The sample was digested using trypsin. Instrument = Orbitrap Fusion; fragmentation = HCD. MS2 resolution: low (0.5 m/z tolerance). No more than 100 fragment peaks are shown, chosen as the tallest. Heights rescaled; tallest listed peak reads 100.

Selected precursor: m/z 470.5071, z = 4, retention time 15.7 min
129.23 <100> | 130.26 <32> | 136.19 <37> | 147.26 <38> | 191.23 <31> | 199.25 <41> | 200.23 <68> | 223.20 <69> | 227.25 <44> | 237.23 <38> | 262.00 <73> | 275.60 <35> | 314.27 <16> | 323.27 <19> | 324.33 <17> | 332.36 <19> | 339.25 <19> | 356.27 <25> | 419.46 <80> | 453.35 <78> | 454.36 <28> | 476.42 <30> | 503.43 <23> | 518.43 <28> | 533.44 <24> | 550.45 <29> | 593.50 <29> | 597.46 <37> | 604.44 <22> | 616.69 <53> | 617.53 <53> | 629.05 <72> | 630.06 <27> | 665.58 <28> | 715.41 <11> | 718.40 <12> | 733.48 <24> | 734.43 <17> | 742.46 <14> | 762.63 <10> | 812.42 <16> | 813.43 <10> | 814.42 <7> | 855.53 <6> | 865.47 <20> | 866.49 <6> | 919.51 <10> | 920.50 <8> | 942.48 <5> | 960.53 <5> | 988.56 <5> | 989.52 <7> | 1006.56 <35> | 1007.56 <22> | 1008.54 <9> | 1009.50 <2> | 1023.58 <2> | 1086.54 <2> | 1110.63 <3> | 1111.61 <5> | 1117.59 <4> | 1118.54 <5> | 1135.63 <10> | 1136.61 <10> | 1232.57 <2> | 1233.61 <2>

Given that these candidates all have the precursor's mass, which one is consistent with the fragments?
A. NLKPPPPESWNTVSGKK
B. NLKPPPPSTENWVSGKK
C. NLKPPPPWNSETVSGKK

NLKPPPPESWNTVSGKK, listed as A.

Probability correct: 99%
Fragment annotation: y1-H2O at 129.23, y1 at 147.26, a2 at 200.23, b4^2 at 227.25, y3-H2O at 314.27, y3 at 332.36, b3-NH3 at 339.25, b3 at 356.27, y4 at 419.46, b4 at 453.35, b4 iso1 at 454.36, y13^3 at 476.42, y5 at 518.43, b5-NH3 at 533.44, b5 at 550.45, y11^2 at 616.69, y12^2 at 665.58, y7-H2O at 715.41, y7 at 733.48, y14^2 at 762.63, b8-H2O at 855.53, y8 at 919.51, b9 at 960.53, y9-H2O at 988.56, y9-NH3 at 989.52, y9 at 1006.56, y9 iso1 at 1007.56, y10-H2O at 1117.59, y10 at 1135.63